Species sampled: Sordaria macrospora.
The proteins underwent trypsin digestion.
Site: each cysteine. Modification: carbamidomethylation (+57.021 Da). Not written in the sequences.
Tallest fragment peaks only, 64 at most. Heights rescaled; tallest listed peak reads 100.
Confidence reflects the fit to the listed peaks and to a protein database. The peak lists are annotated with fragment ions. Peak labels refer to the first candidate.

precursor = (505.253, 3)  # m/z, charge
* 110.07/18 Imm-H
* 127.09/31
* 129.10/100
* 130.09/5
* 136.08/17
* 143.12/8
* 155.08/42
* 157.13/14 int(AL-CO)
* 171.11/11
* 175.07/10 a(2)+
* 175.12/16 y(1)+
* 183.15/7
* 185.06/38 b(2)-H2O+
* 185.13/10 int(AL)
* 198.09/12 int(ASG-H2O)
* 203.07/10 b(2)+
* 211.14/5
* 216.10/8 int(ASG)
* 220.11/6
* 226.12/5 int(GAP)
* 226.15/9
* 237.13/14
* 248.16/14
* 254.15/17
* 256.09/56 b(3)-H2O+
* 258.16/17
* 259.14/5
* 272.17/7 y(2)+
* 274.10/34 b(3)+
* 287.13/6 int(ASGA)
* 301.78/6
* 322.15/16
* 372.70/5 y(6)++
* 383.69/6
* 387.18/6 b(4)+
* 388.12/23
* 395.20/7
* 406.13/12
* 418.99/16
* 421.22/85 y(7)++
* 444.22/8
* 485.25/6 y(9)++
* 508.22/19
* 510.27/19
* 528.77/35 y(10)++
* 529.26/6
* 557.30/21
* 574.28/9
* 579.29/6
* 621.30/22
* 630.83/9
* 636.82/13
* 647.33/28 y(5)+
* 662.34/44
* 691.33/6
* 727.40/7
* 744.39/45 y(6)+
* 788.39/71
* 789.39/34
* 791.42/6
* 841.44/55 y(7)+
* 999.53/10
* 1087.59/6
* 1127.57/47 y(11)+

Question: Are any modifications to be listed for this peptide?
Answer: No, none to report.

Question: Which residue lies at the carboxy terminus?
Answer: R, that is, arginine.

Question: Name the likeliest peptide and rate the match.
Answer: DSALASGAPPHHTPR, almost certain